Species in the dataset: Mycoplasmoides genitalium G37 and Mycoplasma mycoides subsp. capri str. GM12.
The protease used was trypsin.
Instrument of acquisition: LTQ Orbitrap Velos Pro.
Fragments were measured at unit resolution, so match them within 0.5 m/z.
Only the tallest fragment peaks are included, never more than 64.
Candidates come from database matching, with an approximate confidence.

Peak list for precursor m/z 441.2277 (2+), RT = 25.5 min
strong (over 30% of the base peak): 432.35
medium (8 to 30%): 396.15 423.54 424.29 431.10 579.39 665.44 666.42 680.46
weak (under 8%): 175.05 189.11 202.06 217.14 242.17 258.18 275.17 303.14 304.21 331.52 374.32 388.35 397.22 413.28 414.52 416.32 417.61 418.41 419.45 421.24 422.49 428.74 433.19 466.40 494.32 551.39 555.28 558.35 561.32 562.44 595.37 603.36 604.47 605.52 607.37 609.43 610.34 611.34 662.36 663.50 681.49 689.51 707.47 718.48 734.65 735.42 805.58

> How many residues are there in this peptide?
7 amino acid residues.

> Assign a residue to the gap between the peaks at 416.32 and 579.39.
They sit 163.07 apart, and that matches tyrosine (Y) (residue mass 163.06).

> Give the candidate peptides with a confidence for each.
SNTYLQR (near certain)

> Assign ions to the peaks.
416.32 -> y3, 579.39 -> y4, 680.46 -> y5, 202.06 -> b2, 662.36 -> y5-18, 551.39 -> a5, 432.35 -> parent-18^2, 663.50 -> y5-18 iso1, 681.49 -> y5 iso1

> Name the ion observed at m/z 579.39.
The m/z 579.39 peak is y4, meaning the last 4 residues (YLQR), charge 1+.